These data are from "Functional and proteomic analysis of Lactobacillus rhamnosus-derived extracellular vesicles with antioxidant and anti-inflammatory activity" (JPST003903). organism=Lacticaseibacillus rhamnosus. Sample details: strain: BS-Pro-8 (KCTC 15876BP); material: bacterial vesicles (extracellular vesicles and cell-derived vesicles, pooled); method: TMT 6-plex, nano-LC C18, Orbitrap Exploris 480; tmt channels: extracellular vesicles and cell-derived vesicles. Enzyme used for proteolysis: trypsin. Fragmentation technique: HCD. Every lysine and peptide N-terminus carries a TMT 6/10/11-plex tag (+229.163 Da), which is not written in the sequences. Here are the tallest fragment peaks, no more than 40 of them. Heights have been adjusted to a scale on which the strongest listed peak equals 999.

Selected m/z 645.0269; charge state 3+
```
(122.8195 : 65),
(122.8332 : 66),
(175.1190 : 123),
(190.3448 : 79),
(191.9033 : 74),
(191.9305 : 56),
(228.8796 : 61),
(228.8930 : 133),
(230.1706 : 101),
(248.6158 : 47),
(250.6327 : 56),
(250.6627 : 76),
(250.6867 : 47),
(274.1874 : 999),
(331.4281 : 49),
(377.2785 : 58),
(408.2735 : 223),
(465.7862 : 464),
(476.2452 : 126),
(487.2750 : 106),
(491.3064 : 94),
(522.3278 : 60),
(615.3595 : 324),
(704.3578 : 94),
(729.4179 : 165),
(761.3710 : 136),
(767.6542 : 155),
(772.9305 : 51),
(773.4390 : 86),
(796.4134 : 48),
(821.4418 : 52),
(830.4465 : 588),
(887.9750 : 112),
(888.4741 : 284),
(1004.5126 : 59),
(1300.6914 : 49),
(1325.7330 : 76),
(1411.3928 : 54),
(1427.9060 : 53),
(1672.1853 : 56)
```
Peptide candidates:
1. IKDDLADLDSDVR | 0.99
PTMs: only the fixed ones
Elemental formula: C77[13C]8H143N19[15N]2O29
Mass error: +1.0 ppm
Matched intensity: 62%
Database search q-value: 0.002
Source protein: 5-bromo-4-chloroindolyl phosphate hydrolysis family protein (E6L36_08235, A0A508Z3Q0)
Taxon: Lacticaseibacillus rhamnosus
Measured neutral mass: 1932.059 Da
Residues the ladder does not order: I1-D3, A6-D7, L8-D9
Peak labels: y1+ (175.12); y2+ (274.19); y4+ (476.25); y6+ (704.36); b3++ (408.27); b4++ (465.79); b5++ (522.33); b7++ (615.36); b9++ (729.42); b10++ (772.93); b11++ (830.45); b11-H2O++ (821.44); cleaved tag (230.17); b10++ iso1 (773.44)